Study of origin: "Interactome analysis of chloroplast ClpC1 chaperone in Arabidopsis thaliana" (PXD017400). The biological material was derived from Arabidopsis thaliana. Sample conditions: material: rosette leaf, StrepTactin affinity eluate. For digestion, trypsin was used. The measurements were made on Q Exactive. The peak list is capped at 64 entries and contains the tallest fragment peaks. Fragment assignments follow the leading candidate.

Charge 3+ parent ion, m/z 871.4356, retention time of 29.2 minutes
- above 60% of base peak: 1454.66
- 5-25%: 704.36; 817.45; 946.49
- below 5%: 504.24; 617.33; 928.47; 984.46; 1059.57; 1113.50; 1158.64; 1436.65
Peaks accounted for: 617.33 y5, 1158.64 y10, 946.49 b8, 1454.66 b12, 928.47 b8-18, 1436.65 b12-18
Candidate peptides:
  LEESRFLAC[Carbamidomethyl]NSFTLVDLHHLPN 30%
  VFDEDMEIFISRALELKEEGNK 25%
Another sequence also explains some of the peaks.